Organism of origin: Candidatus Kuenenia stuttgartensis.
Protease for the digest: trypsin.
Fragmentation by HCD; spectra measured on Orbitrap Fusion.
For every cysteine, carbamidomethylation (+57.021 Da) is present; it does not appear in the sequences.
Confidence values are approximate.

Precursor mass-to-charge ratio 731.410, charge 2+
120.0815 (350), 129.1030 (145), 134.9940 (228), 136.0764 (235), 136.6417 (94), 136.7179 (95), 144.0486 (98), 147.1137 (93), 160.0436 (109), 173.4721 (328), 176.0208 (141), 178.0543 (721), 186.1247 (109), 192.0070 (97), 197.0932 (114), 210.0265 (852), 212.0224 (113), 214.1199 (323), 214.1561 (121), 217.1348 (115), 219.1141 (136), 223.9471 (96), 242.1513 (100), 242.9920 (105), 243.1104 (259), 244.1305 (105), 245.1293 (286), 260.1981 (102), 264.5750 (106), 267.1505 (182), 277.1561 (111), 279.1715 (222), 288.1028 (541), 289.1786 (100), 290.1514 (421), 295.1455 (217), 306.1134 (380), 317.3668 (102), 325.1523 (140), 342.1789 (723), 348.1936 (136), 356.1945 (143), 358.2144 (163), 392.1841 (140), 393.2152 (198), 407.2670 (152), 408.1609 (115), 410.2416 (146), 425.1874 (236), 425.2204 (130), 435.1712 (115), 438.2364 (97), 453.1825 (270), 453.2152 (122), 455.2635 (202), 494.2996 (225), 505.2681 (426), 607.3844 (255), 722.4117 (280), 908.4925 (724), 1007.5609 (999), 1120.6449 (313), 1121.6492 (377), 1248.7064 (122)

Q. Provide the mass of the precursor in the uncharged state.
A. Multiplying (m/z − 1.00728) by 2 gives a neutral mass of 1460.805 Da.

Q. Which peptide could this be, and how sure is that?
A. VNQIVWDLSFLK (prob. 99%)

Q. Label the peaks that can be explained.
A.
- y1 +K, 147.1137
- y2 +L, 260.1981
- y3 +F, 407.2670
- y4 +S, 494.2996
- y5 +L, 607.3844
- y6 +D, 722.4117
- y7 +W, 908.4925
- y8 +V, 1007.5609
- y9 +I, 1120.6449
- y10 +Q, 1248.7064
- b2 +VN, 214.1199
- b3 +Q, 342.1789
- b4 +I, 455.2635
- y1-H2O, 129.1030
- b2-NH3, 197.0932
- b3-NH3, 325.1523
- b4-NH3, 438.2364
- a2, 186.1247
- internal LSF, 348.1936
- internal NQI, 356.1945
- imm(F), 120.0815
- y9+i, 1121.6492

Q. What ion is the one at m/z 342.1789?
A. m/z: 342.1789 | Ion: b3 | Description: the first 3 residues (VNQ), charge 1+

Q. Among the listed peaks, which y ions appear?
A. y1, y2, y3, y4, y5, y6, y7, y8, y9 and y10.

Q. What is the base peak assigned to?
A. The signal at m/z 1007.5609 corresponds to y8, namely the last 8 residues (VWDLSFLK), charge 1+.